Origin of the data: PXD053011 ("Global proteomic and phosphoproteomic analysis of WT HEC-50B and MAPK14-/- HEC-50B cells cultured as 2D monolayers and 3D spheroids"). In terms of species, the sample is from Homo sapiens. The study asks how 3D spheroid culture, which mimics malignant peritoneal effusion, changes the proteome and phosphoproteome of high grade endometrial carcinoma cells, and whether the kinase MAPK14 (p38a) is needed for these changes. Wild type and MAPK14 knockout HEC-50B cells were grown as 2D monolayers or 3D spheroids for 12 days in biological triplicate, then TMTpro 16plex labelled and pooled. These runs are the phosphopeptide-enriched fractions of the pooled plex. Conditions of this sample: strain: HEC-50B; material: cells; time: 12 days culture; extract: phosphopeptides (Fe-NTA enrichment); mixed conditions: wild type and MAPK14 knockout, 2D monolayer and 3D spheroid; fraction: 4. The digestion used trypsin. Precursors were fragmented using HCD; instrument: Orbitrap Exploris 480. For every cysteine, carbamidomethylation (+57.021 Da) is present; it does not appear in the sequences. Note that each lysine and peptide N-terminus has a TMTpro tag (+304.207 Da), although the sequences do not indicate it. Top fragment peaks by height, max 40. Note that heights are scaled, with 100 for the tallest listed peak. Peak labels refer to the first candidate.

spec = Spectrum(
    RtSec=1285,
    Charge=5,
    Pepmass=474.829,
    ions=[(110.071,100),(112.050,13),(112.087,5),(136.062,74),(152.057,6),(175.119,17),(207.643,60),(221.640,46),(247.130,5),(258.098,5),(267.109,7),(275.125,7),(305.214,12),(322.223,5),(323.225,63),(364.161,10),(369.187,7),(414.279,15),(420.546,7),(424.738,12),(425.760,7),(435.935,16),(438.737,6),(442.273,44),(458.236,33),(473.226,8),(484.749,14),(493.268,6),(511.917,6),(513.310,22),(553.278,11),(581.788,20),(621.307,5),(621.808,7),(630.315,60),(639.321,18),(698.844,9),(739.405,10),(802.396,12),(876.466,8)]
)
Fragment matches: 110.071 imm H | 630.315 y12-H3PO4 2+ | 221.640 b1 2+ | 442.273 b1 | 458.236 y4 | 513.310 b2 | 581.788 y11-H3PO4 2+ | 175.119 y1 | 414.279 a1 | 484.749 y9-H3PO4 2+ | 305.214 whole tag | 553.278 y10-H3PO4 2+ | 739.405 b4 | 364.161 int PEH | 698.844 y13-H3PO4 2+ | 876.466 b5 | 275.125 int HH | 267.109 int EH | 438.737 b5 2+ | 247.130 int HH-CO | 112.087 imm R-NH3
Best match: HAPEHHPGHGDRLS(+79.97)PGER
Estimated probability: 0.99
Modifications: phosphorylation on S14
Chemical formula: C91[13C]7H150N33[15N]2O32P
Theoretical neutral mass: 2369.1099 Da
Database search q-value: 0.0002